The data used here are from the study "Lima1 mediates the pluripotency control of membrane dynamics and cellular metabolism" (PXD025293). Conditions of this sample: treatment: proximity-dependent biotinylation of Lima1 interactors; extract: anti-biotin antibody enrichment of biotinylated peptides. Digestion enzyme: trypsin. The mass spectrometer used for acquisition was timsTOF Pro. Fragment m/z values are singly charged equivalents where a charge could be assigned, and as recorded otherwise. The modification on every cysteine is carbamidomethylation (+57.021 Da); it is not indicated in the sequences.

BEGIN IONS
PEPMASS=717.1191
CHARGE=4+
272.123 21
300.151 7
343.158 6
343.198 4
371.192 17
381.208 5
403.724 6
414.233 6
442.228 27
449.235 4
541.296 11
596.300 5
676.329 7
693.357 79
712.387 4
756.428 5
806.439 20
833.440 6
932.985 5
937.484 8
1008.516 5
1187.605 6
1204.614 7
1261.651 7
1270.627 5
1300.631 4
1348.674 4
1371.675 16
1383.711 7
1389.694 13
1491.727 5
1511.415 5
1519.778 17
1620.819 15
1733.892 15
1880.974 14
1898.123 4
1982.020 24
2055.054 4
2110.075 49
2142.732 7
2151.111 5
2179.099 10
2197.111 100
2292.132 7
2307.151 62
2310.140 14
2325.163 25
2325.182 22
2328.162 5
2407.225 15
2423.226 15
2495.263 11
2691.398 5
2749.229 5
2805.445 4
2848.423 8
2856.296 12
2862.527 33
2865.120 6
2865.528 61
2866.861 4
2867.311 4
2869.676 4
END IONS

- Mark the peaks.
  449.24	y_3
596.30	y_4
693.36	y_5
806.44	y_6
403.72	y_6++
937.48	y_7
1008.52	y_8
1519.78	y_12
1620.82	y_13
1733.89	y_14
1880.97	y_15
1982.02	y_16
2110.08	y_18
2197.11	y_19
2325.16	y_20
2495.26	y_22
272.12	b_3
371.19	b_4
442.23	b_5
541.30	b_6
676.33	y_5-NH3
2179.10	y_19-H2O
2307.15	y_20-H2O
2407.23	y_21-NH3
343.20	a_4
414.23	a_5

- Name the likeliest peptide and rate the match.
  AAEVAVQSGATFITHLFNAMLPFHHR
Probability correct: 0.99

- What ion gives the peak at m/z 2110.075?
  The identity of the m/z 2110.075 peak is y_18: the last 18 residues (GATFITHLFNAMLPFHHR), charge 1+.

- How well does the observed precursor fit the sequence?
  A theoretical m/z of 717.1209 puts the error at -2.5 ppm.

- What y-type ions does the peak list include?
  y3, y4, y5, y6, y7, y8, y12, y13, y14, y15, y16, y18, y19, y20 and y22.

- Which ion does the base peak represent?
  For m/z 2197.111, the assignment is y_19: the last 19 residues (SGATFITHLFNAMLPFHHR), charge 1+.